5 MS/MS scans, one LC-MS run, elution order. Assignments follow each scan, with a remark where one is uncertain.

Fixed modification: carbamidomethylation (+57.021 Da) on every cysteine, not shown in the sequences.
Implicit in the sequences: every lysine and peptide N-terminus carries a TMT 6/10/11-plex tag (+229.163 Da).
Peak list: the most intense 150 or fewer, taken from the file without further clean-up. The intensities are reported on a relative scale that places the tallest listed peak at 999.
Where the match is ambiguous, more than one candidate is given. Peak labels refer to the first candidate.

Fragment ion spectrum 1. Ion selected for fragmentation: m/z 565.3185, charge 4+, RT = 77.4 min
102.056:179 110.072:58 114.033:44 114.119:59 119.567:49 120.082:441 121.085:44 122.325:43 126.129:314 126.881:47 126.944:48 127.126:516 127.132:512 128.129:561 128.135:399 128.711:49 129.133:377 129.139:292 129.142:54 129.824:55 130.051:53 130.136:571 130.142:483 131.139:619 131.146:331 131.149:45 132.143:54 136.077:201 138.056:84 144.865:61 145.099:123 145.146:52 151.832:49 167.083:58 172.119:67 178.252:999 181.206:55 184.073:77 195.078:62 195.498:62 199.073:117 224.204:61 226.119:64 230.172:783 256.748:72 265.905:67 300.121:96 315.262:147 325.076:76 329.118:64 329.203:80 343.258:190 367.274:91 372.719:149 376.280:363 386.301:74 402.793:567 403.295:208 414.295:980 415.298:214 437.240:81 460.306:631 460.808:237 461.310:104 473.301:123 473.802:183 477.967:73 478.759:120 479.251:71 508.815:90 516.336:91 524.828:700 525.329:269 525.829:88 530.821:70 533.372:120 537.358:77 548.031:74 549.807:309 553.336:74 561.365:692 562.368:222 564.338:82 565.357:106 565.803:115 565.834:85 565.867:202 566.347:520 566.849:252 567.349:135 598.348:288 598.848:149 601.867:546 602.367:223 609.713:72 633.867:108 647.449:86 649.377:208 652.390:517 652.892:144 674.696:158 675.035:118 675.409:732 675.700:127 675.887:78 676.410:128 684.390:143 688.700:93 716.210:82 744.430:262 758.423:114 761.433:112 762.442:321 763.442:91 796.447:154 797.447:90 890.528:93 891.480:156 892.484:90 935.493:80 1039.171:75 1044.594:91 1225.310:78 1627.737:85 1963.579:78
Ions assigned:
* 102.056 = E immonium
* 120.082 = F immonium
* 121.085 = F immonium isotope
* 126.129 = tag reporter
* 127.126 = tag reporter
* 127.132 = tag reporter
* 128.129 = tag reporter
* 128.135 = tag reporter
* 129.133 = tag reporter
* 129.139 = tag reporter
* 129.142 = tag reporter
* 130.136 = tag reporter
* 130.142 = tag reporter
* 131.139 = tag reporter
* 131.146 = tag reporter
* 131.149 = tag reporter
* 132.143 = tag reporter isotope
* 230.172 = tag ion
* 315.262 = a(1)
* 343.258 = b(1)
* 367.274 = y(2)++
* 376.280 = y(1)
* 386.301 = a(2)
* 402.793 = y(3)++
* 403.295 = y(3)++ isotope
* 414.295 = b(2)
* 415.298 = b(2) isotope
* 460.306 = y(4)++
* 460.808 = y(4)++ isotope
* 461.310 = y(4)++ 2nd isotope
* 524.828 = y(5)++
* 525.329 = y(5)++ isotope
* 525.829 = y(5)++ 2nd isotope
* 533.372 = a(3)
* 561.365 = b(3)
* 562.368 = b(3) isotope
* 566.347 = y(6)-CH4SO++
* 566.849 = y(6)-CH4SO++ isotope
* 567.349 = y(6)-CH4SO++ 2nd isotope
* 598.348 = y(6)++
* 598.848 = y(6)++ isotope
* 601.867 = y(7)-CH4SO++
* 602.367 = y(7)-CH4SO++ isotope
* 633.867 = y(7)++
* 652.390 = y(8)-CH4SO++
* 652.892 = y(8)-CH4SO++ isotope
* 675.409 = b(4)
* 676.410 = b(4) isotope
* 684.390 = y(8)++
* 744.430 = b(5)-H2O
* 762.442 = b(5)
* 763.442 = b(5) isotope
* 891.480 = b(6)
* 892.484 = b(6) isotope
Top candidate: LAFNSETAM(+15.99)EDAKK (0.99)
Molecular formula: C90[13C]12H167N20[15N]3O31S
Precursor mass error: +9.6 ppm
Bond coverage: 13 of 13

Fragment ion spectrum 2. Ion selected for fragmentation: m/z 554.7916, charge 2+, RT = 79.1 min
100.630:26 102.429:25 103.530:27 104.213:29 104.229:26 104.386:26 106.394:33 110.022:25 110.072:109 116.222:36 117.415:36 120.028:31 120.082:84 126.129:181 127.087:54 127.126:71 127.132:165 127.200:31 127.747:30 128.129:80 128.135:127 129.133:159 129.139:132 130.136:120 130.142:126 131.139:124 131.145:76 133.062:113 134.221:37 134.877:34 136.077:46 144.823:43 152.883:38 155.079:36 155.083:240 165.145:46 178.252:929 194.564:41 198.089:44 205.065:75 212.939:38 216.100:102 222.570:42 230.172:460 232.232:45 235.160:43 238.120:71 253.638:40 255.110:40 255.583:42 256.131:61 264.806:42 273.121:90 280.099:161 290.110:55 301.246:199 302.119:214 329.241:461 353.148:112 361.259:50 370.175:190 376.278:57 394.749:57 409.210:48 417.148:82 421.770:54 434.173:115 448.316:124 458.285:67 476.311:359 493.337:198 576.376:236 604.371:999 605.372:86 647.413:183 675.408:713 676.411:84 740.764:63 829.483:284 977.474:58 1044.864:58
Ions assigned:
* 120.082 = F immonium
* 126.129 = tag reporter
* 127.087 = int PG-CO
* 127.126 = tag reporter
* 127.132 = tag reporter
* 128.129 = tag reporter
* 128.135 = tag reporter
* 129.133 = tag reporter
* 129.139 = tag reporter
* 130.136 = tag reporter
* 130.142 = tag reporter
* 131.139 = tag reporter
* 131.145 = tag reporter
* 133.062 = y(1)
* 155.083 = int PG
* 205.065 = int GM(+15.99)
* 216.100 = y(2)-CH4SO
* 230.172 = tag ion
* 273.121 = y(3)-CH4SO
* 280.099 = y(2)
* 301.246 = a(1)
* 302.119 = int PGM(+15.99)
* 329.241 = b(1)
* 370.175 = y(4)-CH4SO
* 417.148 = y(4)-NH3
* 434.173 = y(4)
* 448.316 = a(2)
* 476.311 = b(2)
* 576.376 = a(3)
* 604.371 = b(3)
* 605.372 = b(3) isotope
* 647.413 = a(4)
* 675.408 = b(4)
* 676.411 = b(4) isotope
* 829.483 = b(6)
Top candidate: VFQAPGM(+15.99)N (0.99)
Molecular formula: C46[13C]4H78N11[15N]O14S
Precursor mass error: +9.1 ppm
Bond coverage: 6 of 7

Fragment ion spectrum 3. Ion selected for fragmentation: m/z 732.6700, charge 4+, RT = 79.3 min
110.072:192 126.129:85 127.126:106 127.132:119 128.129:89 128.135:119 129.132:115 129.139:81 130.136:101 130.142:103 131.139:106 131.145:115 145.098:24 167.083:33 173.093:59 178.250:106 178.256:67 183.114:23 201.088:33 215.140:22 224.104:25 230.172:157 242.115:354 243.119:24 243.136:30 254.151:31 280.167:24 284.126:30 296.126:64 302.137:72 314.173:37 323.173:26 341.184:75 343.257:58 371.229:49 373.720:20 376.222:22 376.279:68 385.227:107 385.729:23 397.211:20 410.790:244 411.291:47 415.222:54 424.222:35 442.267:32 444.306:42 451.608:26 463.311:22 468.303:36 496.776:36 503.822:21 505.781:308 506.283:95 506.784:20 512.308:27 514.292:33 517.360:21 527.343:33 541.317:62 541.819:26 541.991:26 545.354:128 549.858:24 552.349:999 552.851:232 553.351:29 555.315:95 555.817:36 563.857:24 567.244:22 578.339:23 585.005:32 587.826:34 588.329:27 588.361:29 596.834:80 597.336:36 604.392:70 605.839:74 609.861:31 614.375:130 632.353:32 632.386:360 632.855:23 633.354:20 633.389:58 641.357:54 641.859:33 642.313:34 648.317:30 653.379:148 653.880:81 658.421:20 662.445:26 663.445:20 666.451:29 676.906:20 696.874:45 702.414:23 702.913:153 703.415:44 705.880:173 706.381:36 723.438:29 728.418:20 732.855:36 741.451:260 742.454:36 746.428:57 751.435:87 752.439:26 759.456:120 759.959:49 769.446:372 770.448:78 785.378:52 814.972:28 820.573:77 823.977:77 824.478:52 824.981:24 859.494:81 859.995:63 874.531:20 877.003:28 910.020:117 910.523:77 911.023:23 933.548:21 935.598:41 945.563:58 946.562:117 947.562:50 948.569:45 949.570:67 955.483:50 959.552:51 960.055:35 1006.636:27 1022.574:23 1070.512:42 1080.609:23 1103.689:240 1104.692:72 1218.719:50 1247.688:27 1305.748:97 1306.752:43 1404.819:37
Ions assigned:
* 110.072 = H immonium
* 126.129 = tag reporter
* 127.126 = tag reporter
* 127.132 = tag reporter
* 128.129 = tag reporter
* 128.135 = tag reporter
* 129.132 = tag reporter
* 129.139 = tag reporter
* 130.136 = tag reporter
* 130.142 = tag reporter
* 131.139 = tag reporter
* 131.145 = tag reporter
* 145.098 = int TA-CO
* 173.093 = int TA
* 201.088 = int AE
* 215.140 = int EL-CO
* 230.172 = tag ion
* 242.115 = int P(+15.99)Q
* 243.119 = int P(+15.99)Q isotope
* 243.136 = int EL
* 284.126 = int DPA
* 302.137 = int TAE
* 314.173 = int AEL
* 341.184 = int P(+15.99)QV
* 343.257 = b(1)
* 376.222 = b(5)-H2O++
* 376.279 = y(1)
* 385.227 = b(5)++
* 385.729 = b(5)++ isotope
* 410.790 = y(3)++
* 411.291 = y(3)++ isotope
* 415.222 = int TAEL
* 444.306 = b(2)
* 468.303 = y(4)++
* 496.776 = b(7)-H2O++
* 503.822 = y(5)++
* 505.781 = b(7)++
* 506.283 = b(7)++ isotope
* 506.784 = b(7)++ 2nd isotope
* 517.360 = a(3)
* 527.343 = b(3)-H2O
* 545.354 = b(3)
* 552.349 = y(6)++
* 552.851 = y(6)++ isotope
* 553.351 = y(6)++ 2nd isotope
* 555.315 = b(8)++
* 555.817 = b(8)++ isotope
* 596.834 = b(9)-H2O++
* 597.336 = b(9)-H2O++ isotope
* 604.392 = a(4)
* 605.839 = b(9)++
* 609.861 = y(7)++
* 614.375 = b(4)-H2O
* 632.353 = b(10)-H2O++
* 632.386 = b(4)
* 632.855 = b(10)-H2O++ isotope
* 633.354 = b(10)-H2O++ 2nd isotope
* 633.389 = b(4) isotope
* 641.357 = b(10)++
* 641.859 = b(10)++ isotope
* 642.313 = int P(+15.99)QVTAE
* 653.379 = y(8)++
* 653.880 = y(8)++ isotope
* 696.874 = b(11)-H2O++
* 702.913 = y(9)++
* 703.415 = y(9)++ isotope
* 705.880 = b(11)++
* 706.381 = b(11)++ isotope
* 728.418 = precursor-NH3++++
* 741.451 = a(5)
* 742.454 = a(5) isotope
* 751.435 = b(5)-H2O
* 752.439 = b(5)-H2O isotope
* 759.456 = y(10)++
* 759.959 = y(10)++ isotope
* 769.446 = b(5)
* 770.448 = b(5) isotope
* 814.972 = y(11)-H2O++
* 820.573 = y(3)
* 823.977 = y(11)++
* 824.478 = y(11)++ isotope
* 824.981 = y(11)++ 2nd isotope
* 859.494 = y(12)++
* 859.995 = y(12)++ isotope
* 910.020 = y(13)++
* 910.523 = y(13)++ isotope
* 911.023 = y(13)++ 2nd isotope
* 935.598 = y(4)
* 959.552 = y(14)++
* 960.055 = y(14)++ isotope
* 1006.636 = y(5)
* 1103.689 = y(6)
* 1104.692 = y(6) isotope
* 1218.719 = y(7)
* 1305.748 = y(8)
* 1306.752 = y(8) isotope
* 1404.819 = y(9)
Top candidate: LTTSHP(+15.99)QVTAELVSDPADSKK (0.75)

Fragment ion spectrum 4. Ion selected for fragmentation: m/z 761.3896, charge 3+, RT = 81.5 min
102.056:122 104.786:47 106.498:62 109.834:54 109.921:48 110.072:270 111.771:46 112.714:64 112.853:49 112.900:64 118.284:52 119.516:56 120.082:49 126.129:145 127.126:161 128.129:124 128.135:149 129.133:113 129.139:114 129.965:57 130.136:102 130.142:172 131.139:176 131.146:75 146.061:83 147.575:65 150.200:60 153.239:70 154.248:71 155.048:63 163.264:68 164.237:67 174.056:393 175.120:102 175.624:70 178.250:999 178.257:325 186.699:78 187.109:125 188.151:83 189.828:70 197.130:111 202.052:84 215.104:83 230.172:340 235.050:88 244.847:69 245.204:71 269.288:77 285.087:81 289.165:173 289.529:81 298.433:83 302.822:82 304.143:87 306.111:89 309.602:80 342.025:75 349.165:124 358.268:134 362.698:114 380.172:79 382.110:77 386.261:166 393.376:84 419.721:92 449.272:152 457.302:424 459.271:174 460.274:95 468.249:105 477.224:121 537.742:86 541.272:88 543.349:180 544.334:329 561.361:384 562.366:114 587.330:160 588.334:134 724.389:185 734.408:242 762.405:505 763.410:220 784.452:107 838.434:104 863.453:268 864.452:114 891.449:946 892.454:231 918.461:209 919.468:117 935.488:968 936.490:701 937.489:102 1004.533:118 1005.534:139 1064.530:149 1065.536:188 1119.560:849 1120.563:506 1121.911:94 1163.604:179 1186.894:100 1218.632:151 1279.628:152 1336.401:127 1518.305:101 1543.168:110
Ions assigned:
* 102.056 = E immonium
* 110.072 = H immonium
* 126.129 = tag reporter
* 127.126 = tag reporter
* 128.129 = tag reporter
* 128.135 = tag reporter
* 129.133 = tag reporter
* 129.139 = tag reporter
* 130.136 = tag reporter
* 130.142 = tag reporter
* 131.139 = tag reporter
* 131.146 = tag reporter
* 175.120 = y(1)
* 187.109 = int DV-CO
* 215.104 = int DV
* 230.172 = tag ion
* 289.165 = y(2)
* 306.111 = int SW(+31.99)
* 349.165 = int PNH
* 358.268 = a(2)
* 362.698 = y(6)++
* 380.172 = int NHQ
* 386.261 = b(2)
* 419.721 = y(7)++
* 457.302 = b(3)
* 459.271 = y(4)
* 460.274 = y(4) isotope
* 468.249 = y(8)++
* 477.224 = int PNHQ
* 544.334 = b(4)
* 587.330 = y(5)
* 724.389 = y(6)
* 838.434 = y(7)
* 863.453 = a(6)
* 864.452 = a(6) isotope
* 891.449 = b(6)
* 892.454 = b(6) isotope
* 918.461 = y(8)-NH3
* 919.468 = y(8)-NH3 isotope
* 935.488 = y(8)
* 936.490 = y(8) isotope
* 937.489 = y(8) 2nd isotope
* 1004.533 = b(7)
* 1005.534 = b(7) isotope
* 1064.530 = y(9)
* 1065.536 = y(9) isotope
* 1119.560 = b(8)
* 1120.563 = b(8) isotope
* 1163.604 = y(10)
* 1218.632 = b(9)
Top candidate: GVASW(+31.99)EIDVEPNHQGINR (0.90)
Molecular formula: C95[13C]4H153N28[15N]O33
Precursor mass error: +7.9 ppm
Bond coverage: 14 of 17

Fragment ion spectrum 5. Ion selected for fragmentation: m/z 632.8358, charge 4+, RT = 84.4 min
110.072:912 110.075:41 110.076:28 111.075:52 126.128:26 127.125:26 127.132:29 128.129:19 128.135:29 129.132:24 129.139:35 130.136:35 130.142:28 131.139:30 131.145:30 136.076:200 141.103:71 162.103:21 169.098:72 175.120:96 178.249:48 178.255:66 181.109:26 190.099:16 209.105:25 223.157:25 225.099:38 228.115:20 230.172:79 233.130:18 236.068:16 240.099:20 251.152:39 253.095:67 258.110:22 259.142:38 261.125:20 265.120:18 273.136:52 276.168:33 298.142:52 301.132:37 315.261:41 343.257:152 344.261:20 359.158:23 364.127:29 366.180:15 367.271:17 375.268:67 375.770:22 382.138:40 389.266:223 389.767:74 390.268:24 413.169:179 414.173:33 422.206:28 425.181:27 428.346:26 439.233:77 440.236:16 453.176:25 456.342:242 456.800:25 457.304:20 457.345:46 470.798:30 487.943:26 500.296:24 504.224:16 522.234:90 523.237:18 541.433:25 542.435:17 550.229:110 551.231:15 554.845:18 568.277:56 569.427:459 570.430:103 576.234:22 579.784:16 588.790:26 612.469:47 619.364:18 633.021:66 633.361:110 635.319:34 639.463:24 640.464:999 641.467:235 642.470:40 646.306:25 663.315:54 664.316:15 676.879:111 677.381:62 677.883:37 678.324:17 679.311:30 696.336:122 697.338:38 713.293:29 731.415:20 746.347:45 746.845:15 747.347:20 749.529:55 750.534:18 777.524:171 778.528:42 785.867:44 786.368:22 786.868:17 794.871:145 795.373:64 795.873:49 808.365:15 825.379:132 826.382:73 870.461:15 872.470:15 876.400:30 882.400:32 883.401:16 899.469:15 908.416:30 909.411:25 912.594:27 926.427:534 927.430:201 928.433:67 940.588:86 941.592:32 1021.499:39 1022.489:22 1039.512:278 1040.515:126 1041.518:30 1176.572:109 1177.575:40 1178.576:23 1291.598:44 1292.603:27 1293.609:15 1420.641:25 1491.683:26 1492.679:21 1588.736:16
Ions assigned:
* 110.072 = H immonium
* 111.075 = H immonium isotope
* 126.128 = tag reporter
* 127.125 = tag reporter
* 127.132 = tag reporter
* 128.129 = tag reporter
* 128.135 = tag reporter
* 129.132 = tag reporter
* 129.139 = tag reporter
* 130.136 = tag reporter
* 130.142 = tag reporter
* 131.139 = tag reporter
* 131.145 = tag reporter
* 136.076 = Y immonium
* 141.103 = int PA-CO
* 169.098 = int PA
* 175.120 = y(1)
* 181.109 = int AH-CO
* 209.105 = int AH
* 223.157 = int HL-CO
* 225.099 = int DH-CO
* 230.172 = tag ion
* 233.130 = int YP-CO
* 240.099 = int EQ-H2O
* 251.152 = int HL
* 253.095 = int DH
* 258.110 = int EQ
* 259.142 = y(2)-NH3
* 261.125 = int YP
* 265.120 = int YT
* 273.136 = int HY-CO
* 276.168 = y(2)
* 298.142 = int PAE
* 301.132 = int HY
* 315.261 = a(1)
* 343.257 = b(1)
* 344.261 = b(1) isotope
* 359.158 = int TEQ
* 364.127 = int EDH-H2O
* 366.180 = int DHL
* 382.138 = int EDH
* 389.266 = b(5)++
* 389.767 = b(5)++ isotope
* 390.268 = b(5)++ 2nd isotope
* 413.169 = int PAED
* 414.173 = int PAED isotope
* 422.206 = y(3)-NH3
* 428.346 = a(2)
* 439.233 = y(3)
* 440.236 = y(3) isotope
* 453.176 = int AEDH
* 456.342 = b(2)
* 457.345 = b(2) isotope
* 470.798 = b(6)++
* 541.433 = a(3)
* 542.435 = a(3) isotope
* 550.229 = int PAEDH
* 551.231 = int PAEDH isotope
* 554.845 = b(8)++
* 568.277 = y(4)
* 569.427 = b(3)
* 570.430 = b(3) isotope
* 579.784 = y(9)-H2O++
* 588.790 = y(9)++
* 612.469 = a(4)
* 619.364 = b(9)++
* 640.464 = b(4)
* 641.467 = b(4) isotope
* 642.470 = b(4) 2nd isotope
* 646.306 = y(10)++
* 663.315 = int PAEDHL
* 664.316 = int PAEDHL isotope
* 676.879 = b(10)++
* 677.381 = b(10)++ isotope
* 677.883 = b(10)++ 2nd isotope
* 678.324 = y(5)-H2O
* 679.311 = y(5)-NH3
* 696.336 = y(5)
* 697.338 = y(5) isotope
* 746.347 = y(12)++
* 746.845 = y(12)++ isotope
* 747.347 = y(12)++ 2nd isotope
* 749.529 = a(5)
* 750.534 = a(5) isotope
* 777.524 = b(5)
* 778.528 = b(5) isotope
* 785.867 = y(13)-H2O++
* 786.368 = y(13)-H2O++ isotope
* 786.868 = y(13)-H2O++ 2nd isotope
* 794.871 = y(13)++
* 795.373 = y(13)++ isotope
* 795.873 = y(13)++ 2nd isotope
* 825.379 = y(6)
* 826.382 = y(6) isotope
* 876.400 = y(14)++
* 908.416 = y(7)-H2O
* 912.594 = a(6)
* 926.427 = y(7)
* 927.430 = y(7) isotope
* 928.433 = y(7) 2nd isotope
* 940.588 = b(6)
* 941.592 = b(6) isotope
* 1021.499 = y(8)-H2O
* 1022.489 = y(8)-NH3
* 1039.512 = y(8)
* 1040.515 = y(8) isotope
* 1041.518 = y(8) 2nd isotope
* 1176.572 = y(9)
* 1177.575 = y(9) isotope
* 1178.576 = y(9) 2nd isotope
* 1291.598 = y(10)
* 1292.603 = y(10) isotope
* 1293.609 = y(10) 2nd isotope
* 1420.641 = y(11)
* 1491.683 = y(12)
* 1492.679 = y(12) isotope
* 1588.736 = y(13)
Top candidate: LLLAHYPAEDHLTEQEYTR (0.99)
Molecular formula: C111[13C]4H175N28[15N]O35
Precursor mass error: +9.1 ppm
Bond coverage: 18 of 18

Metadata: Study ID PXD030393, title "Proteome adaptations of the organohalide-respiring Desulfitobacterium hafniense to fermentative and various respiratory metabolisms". Organism: Desulfitobacterium hafniense DCB-2. Recorded for this sample: strain: DCB-2; material: cells; extract: OFF-Gel peptide fraction; fraction: 03. Proteins were subjected to digestion with trypsin. The instrument in this experiment was Orbitrap Fusion Lumos; ions were fragmented by HCD.